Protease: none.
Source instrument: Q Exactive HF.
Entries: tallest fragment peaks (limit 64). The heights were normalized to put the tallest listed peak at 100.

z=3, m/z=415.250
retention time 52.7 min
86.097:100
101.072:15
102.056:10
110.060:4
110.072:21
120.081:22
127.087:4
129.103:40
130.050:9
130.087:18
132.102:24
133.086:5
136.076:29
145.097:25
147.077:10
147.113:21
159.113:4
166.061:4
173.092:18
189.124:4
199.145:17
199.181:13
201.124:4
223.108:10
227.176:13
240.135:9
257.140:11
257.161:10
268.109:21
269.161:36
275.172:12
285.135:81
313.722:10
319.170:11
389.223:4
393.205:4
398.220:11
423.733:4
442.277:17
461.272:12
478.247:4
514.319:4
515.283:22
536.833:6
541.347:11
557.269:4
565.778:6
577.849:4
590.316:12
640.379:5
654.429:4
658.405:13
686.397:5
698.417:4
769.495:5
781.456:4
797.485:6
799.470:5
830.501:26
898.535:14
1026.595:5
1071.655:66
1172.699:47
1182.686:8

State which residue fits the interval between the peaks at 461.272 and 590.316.
The spacing of 129.044 matches glutamate (E), whose residue mass is 129.043.

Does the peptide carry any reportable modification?
No, none.

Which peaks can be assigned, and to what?
imm L/I = 86.097 | y(9) = 1071.655 | y(10) = 1172.699 | y(1)-H2O = 129.103 | a(2) = 145.097 | y(1) = 147.113 | y(1)-NH3 = 130.087 | b(2) = 173.092 | b(4) = 442.277 | imm Q = 101.072 | y(4) = 461.272 | y(2) = 275.172 | y(5) = 590.316 | b(5) = 541.347 | imm E = 102.056 | y(2)-H2O = 257.161 | y(10)-H2O^2 = 577.849 | b(6) = 654.429

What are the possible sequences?
ATIRVLESVQK
Confidence in the match: firm
Other contenders: none

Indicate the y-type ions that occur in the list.
y1, y2, y4, y5, y9 and y10.

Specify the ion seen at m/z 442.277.
The identity of the m/z 442.277 peak is b(4): the first 4 residues (ATIR), charge 1+.

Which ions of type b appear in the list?
b2, b4, b5 and b6.